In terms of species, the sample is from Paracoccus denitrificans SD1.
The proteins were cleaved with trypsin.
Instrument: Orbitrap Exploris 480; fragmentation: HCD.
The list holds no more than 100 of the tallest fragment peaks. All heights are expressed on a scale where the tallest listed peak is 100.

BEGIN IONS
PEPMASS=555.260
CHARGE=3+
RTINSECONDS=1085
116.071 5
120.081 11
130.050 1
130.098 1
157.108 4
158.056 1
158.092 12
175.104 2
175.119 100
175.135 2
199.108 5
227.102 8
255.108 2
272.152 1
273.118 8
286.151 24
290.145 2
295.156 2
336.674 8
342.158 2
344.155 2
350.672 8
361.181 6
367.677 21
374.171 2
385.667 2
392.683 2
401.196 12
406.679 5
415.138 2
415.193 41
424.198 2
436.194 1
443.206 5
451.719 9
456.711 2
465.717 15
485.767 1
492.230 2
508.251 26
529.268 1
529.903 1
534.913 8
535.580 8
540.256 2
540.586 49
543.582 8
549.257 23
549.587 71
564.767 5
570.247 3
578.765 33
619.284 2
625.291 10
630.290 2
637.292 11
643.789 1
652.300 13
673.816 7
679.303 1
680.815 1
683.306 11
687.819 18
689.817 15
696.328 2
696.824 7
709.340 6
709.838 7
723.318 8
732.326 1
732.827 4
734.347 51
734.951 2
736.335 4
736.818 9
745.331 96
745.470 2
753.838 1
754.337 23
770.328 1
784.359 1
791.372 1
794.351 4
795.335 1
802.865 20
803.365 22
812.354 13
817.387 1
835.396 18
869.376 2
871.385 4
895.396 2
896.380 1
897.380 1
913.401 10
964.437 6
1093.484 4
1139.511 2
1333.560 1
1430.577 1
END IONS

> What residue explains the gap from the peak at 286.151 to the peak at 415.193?
A residue mass of 129.043, that of glutamate (E), matches the observed gap of 129.042.

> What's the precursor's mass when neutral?
Mass (neutral) 1662.758 Da, computed as (m/z − 1.00728) × 3.

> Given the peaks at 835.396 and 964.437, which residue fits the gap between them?
Gap: 129.041 | Match: glutamate (E) | Residue mass: 129.043

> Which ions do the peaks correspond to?
ion	m/z
y1 +R	175.12
y2 +D	290.15
y3 +A	361.18
y4 +F	508.25
y5 +E	637.29
y6 +P	734.35
y6 2+	367.68
y7 +T	835.40
y8 +E	964.44
y9 +E	1093.48
y10 2+ +R	625.29
y11 2+ +E	689.82
y12 2+ +E	754.34
b2 +RE	286.15
b3 +E	415.19
b5 2+ +RE	350.67
b7 2+ +ET	465.72
b9 2+ +PE	578.77
b10 2+ +F	652.30
b11 2+ +A	687.82
b12 2+ +D	745.33
y1-H2O	157.11
y1-NH3	158.09
y2-NH3	273.12
y3-NH3	344.16
y5-H2O	619.28
y7-H2O	817.39
y11-H2O 2+	680.82
b5-NH3	683.31
b5-NH3 2+	342.16
b6-NH3	812.35
b6-NH3 2+	406.68
b7-NH3	913.40
b7-H2O 2+	456.71
b9-NH3 2+	570.25
b10-NH3 2+	643.79
b11-NH3 2+	679.30
b12-NH3 2+	736.82
precursor-H2O 3+	549.26
precursor-NH3 3+	549.59
int. TP	199.11
int. PE	227.10
int. PEF	374.17
imm F	120.08

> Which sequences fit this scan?
REEREETPEFADR, 0.99

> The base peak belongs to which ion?
The identity of the m/z 175.119 peak is y1: the last residue (R), charge 1+.

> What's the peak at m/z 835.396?
m/z 835.396 corresponds to y7, i.e. the last 7 residues (TPEFADR), charge 1+.

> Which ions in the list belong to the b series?
b2, b3, b5, b7, b9, b10, b11 and b12.

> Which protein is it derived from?
Small ribosomal subunit protein uS5 (rpsE, A1B044), residues 11 to 23.